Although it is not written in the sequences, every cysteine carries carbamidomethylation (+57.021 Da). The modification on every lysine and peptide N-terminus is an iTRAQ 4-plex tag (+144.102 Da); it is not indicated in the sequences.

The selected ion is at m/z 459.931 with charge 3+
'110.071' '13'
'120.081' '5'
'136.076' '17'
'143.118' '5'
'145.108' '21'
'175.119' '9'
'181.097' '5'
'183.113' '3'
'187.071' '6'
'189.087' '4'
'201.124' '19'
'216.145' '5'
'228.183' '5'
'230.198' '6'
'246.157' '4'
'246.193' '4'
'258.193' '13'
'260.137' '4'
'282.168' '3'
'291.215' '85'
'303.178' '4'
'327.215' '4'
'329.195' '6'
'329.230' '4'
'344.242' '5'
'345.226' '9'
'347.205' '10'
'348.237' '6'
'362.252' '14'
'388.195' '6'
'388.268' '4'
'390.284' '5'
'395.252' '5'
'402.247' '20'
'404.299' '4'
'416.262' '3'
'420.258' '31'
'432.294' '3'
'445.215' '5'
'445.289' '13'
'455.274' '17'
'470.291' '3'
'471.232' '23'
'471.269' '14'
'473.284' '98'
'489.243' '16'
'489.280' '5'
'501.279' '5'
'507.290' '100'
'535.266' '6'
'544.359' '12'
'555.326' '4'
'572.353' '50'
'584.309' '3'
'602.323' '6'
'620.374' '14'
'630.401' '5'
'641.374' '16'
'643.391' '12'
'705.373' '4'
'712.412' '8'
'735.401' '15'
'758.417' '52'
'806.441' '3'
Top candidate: LSQVADISEK
Conf.: 99%
Mods: only the fixed ones
Calculated monoisotopic mass: 1376.7755 Da
Matched intensity: 69%
Backbone bonds with an ion: 9 of 9
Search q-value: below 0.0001
Protein match: Fibrous sheath CABYR-binding protein (Fscb, A1EGX6)
Protein positions: 1019-1028
Residues the ladder does not order: none
Peak assignments: y3 at 507.290; b3 at 473.284; y1 at 291.215; b6 at 758.417; b4 at 572.353; y2 at 420.258; intact tag at 145.108; y2-H2O at 402.247; internal-IS at 201.124; b3-H2O at 455.274; y5 at 735.401; y4 at 620.374; b1 at 258.193; a3 at 445.289; b5 at 643.391; a4 at 544.359; b2 at 345.226; a1 at 230.198; internal-AD at 187.071; y3-H2O at 489.280; b4-NH3 at 555.326; b2-H2O at 327.215; internal-IS-H2O at 183.113; y6 at 806.441

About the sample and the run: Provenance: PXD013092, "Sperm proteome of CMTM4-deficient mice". The sample material stems from Mus musculus. Conditions of this sample: material: sperm; itraq mix: Cmtm4 knockout and wild type. Digestion protease: trypsin. What were the spectra measured on? Q Exactive.